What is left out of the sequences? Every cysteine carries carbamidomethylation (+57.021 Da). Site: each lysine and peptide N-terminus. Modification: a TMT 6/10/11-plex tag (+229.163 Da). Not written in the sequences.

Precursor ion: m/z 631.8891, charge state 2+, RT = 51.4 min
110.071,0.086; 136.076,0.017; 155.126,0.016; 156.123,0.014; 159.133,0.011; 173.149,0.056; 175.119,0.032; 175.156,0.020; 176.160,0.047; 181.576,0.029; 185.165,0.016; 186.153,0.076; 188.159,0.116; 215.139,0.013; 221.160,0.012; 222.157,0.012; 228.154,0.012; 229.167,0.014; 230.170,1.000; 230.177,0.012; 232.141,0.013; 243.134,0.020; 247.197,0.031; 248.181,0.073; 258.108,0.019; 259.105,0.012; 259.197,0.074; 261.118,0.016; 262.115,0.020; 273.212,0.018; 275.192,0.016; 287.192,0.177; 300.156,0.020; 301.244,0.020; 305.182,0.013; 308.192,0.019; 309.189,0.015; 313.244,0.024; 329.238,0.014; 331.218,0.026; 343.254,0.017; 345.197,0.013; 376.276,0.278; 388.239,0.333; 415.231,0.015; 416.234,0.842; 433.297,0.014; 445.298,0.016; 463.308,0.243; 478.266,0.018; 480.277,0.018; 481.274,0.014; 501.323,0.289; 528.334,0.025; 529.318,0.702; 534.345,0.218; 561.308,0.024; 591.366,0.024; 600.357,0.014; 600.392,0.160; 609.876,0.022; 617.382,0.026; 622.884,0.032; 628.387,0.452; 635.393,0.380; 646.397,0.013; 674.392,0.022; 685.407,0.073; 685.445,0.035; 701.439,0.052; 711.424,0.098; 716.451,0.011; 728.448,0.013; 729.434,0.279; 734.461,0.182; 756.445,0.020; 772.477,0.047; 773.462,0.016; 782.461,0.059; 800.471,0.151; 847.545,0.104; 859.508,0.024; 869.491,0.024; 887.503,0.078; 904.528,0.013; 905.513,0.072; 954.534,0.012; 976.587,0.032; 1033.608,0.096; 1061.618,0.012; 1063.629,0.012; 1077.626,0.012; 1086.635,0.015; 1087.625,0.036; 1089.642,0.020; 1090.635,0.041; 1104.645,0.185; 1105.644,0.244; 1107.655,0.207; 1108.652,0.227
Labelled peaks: 230.170 intact tag | 416.234 b2 | 529.318 b3 | 628.387 b4 | 635.393 y4 | 388.239 a2 | 501.323 a3 | 729.434 b5 | 376.276 y1 | 463.308 y2 | 534.345 y3 | 734.461 y5 | 287.192 b1 | 600.392 a4 | 800.471 b6 | 847.545 y6 | 711.424 b5-H2O | 887.503 b7 | 259.197 a1 | 782.461 b6-H2O | 701.439 a5 | 772.477 a6 | 976.587 y7 | 622.884 parent-H2O^2 | 617.382 y4-H2O | 859.508 a7 | 869.491 b7-H2O | 243.134 int(EL) | 445.298 y2-H2O | 215.139 int(EL-CO) | 716.451 y5-H2O
Top hit: GELVTASK (99%)
Modified residues: only the fixed ones | Chemical formula: C50[13C]8H101N11[15N]2O17 | Error: -0.9 ppm | Intensity explained: 71% | Bonds covered: 7 of 7 | Taxon: Mus musculus

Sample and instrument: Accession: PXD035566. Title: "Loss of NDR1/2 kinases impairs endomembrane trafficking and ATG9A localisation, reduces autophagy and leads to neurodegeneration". Origin (species): Mus musculus. Sample details: strain: C57BL/6J background; material: hippocampus; time: postnatal day 20; extract: total proteome (phospho-enrichment flow-through), high-pH reversed-phase fraction; tmt mix: 5 control and 5 Ndr1/2 double knockout hippocampi; fraction: high-pH fraction 4. The proteins underwent trypsin digestion. Measured on Orbitrap Eclipse (HCD).